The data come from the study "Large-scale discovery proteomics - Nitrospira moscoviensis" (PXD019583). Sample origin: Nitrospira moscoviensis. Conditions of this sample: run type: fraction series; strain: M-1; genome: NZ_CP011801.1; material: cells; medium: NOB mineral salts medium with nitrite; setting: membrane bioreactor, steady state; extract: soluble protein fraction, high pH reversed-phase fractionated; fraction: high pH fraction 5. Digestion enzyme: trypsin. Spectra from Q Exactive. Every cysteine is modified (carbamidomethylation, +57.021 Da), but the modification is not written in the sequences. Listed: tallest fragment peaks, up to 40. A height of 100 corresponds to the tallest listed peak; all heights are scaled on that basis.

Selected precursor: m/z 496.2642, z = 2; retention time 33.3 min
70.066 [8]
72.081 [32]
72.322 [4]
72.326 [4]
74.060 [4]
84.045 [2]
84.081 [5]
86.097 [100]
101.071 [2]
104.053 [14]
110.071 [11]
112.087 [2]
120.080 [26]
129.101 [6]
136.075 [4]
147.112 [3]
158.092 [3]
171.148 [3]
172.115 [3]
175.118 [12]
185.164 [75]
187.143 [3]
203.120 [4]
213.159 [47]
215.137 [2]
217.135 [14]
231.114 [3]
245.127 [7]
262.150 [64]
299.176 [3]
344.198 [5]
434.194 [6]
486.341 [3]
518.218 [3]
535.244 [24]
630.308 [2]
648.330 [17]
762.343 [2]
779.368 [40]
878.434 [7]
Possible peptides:
#1 IVMLTGDSR, 99%
Mods: none | Chemical formula: C41H74N12O14S | Monoisotopic mass: 990.5168 Da | Bonds covered: 7 of 8 | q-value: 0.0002 | From protein: P-type copper-exporting ATPase (actP, A0A0K2GE73) | Taxon: Nitrospira moscoviensis | Measured neutral mass: 990.514 Da | Order not shown by the fragments: G6-D7
Fragment matches: immonium V (72.081); immonium T (74.060); immonium L/I (86.097); immonium M (104.053); immonium R-NH3 (112.087); y1-NH3 (158.092); y1 (175.118); a2 (185.164); internal LT-CO (187.143); internal VM-CO (203.120); b2 (213.159); internal LT (215.137); internal VM (231.114); y2 (262.150); b3 (344.198); y4 (434.194); y5-NH3 (518.218); y5 (535.244); y6 (648.330); y7-NH3 (762.343); y7 (779.368); y8 (878.434)